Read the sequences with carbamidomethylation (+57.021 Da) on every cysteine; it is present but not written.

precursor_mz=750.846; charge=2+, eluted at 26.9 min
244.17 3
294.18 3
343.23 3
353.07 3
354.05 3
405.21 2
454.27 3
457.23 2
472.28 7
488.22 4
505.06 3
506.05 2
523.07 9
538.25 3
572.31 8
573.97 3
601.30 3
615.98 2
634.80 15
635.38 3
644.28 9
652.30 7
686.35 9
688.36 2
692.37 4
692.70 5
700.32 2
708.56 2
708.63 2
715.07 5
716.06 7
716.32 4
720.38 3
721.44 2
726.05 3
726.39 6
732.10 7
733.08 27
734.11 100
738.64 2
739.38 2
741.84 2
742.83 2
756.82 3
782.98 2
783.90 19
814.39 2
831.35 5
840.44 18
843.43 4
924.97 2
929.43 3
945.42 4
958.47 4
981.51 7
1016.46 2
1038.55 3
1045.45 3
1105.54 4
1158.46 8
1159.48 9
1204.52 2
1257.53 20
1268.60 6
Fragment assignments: y2 +PK = 244.17; y3 +V = 343.23; y4 +E = 472.28; y7 +HYA = 843.43; y8 +D = 958.47; y9 +F = 1105.54; y10 +Y = 1268.60; y10^2 = 634.80; y11^2 +M = 700.32; b9 = 1158.46; b10 +V = 1257.53; y4-H2O = 454.27; parent-H2O^2 = 741.84
Possible sequences:
1) TMYFDHYAEVPK (0.99)
Elemental formula: C70H97N15O20S
Explained intensity: 19%
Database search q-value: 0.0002
Precursor neutral mass: 1499.677 Da
Cleavage: one end was not made by the enzyme

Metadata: In terms of species, the sample is from Staphylococcus aureus. Proteolytic enzyme: trypsin. Which instrument and fragmentation? LTQ Orbitrap and CID.